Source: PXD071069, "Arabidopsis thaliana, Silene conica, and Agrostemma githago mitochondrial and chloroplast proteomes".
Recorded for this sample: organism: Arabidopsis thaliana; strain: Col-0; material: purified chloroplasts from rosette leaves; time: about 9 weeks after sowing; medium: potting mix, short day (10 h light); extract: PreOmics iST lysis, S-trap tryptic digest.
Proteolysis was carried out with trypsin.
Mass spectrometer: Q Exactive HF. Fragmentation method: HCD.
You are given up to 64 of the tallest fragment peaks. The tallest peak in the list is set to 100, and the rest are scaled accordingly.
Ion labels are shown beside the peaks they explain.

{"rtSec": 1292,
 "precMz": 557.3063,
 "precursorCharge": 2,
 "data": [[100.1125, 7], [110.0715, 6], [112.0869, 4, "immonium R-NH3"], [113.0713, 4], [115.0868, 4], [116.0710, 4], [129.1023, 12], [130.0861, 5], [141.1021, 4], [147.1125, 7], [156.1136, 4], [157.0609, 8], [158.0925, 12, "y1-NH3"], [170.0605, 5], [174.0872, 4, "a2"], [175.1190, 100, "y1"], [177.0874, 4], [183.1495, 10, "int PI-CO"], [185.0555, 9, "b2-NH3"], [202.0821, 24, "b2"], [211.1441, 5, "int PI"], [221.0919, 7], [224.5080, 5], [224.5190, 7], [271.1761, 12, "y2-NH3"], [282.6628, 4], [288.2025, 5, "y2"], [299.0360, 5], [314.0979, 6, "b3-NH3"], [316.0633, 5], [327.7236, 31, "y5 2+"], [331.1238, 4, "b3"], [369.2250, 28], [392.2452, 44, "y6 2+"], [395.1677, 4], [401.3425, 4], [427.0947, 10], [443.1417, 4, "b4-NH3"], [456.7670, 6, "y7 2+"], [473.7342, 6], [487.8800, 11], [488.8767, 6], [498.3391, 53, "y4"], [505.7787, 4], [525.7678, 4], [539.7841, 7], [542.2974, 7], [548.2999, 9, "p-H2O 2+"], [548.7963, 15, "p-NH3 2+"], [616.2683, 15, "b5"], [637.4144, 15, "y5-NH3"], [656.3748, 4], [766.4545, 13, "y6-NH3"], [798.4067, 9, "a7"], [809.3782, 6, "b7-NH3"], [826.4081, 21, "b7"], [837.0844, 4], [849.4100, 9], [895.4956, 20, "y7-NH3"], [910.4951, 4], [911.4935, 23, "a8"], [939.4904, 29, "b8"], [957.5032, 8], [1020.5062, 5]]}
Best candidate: SNEERPILR
Conf.: 99%
Modifications: none; Calculated monoisotopic mass: 1112.5938 Da; Intensity explained: 69%; Backbone bonds with an ion: 6 of 8; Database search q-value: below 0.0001